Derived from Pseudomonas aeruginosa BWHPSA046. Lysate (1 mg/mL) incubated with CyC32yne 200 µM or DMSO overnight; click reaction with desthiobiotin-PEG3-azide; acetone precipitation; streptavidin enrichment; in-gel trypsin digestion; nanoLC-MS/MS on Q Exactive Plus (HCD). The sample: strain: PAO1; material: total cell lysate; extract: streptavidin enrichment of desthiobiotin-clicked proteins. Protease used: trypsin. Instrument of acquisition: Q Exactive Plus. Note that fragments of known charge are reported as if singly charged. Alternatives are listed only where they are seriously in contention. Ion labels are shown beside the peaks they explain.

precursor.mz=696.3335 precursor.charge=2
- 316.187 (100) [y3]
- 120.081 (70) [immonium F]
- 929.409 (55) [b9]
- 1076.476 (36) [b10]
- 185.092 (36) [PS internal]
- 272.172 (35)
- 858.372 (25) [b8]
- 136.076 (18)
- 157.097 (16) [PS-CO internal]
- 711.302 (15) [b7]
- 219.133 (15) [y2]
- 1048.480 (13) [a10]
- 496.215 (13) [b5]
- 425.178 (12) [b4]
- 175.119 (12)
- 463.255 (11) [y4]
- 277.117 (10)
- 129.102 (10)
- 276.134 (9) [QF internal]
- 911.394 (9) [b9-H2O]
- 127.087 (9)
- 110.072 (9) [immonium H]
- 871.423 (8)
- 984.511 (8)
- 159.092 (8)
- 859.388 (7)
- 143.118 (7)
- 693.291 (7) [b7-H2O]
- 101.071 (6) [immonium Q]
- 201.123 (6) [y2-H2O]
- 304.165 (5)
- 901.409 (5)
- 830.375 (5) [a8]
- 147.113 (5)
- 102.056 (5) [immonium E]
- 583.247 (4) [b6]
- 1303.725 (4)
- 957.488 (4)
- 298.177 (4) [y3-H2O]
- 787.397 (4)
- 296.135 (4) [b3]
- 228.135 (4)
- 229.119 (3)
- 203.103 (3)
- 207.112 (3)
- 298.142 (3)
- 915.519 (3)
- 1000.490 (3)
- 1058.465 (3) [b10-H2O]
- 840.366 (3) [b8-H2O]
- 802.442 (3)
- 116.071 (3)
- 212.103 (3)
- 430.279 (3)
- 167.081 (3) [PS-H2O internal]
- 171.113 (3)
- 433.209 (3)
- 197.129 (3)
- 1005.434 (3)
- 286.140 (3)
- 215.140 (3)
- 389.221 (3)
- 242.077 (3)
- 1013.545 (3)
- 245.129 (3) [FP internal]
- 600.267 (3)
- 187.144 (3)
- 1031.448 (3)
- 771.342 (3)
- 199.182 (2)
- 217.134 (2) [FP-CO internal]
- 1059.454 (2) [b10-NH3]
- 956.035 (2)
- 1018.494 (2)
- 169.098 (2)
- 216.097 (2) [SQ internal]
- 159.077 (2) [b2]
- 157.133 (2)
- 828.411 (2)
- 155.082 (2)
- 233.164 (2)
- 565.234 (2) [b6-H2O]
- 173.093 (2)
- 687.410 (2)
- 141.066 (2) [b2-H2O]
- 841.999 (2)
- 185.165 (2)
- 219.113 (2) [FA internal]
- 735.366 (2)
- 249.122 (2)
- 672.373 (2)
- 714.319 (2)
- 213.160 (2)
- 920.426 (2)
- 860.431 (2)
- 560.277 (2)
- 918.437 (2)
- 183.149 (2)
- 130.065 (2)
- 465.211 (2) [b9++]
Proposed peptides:
* ASHEASQFAFPSL 99%
Modifications: none | Formula: C63H90N16O20 | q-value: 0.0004 | Protein match: Malonate-semialdehyde dehydrogenase (bauC, Q9I702) | Species: Pseudomonas aeruginosa | Order not shown by the fragments: A1-S2, S12-L13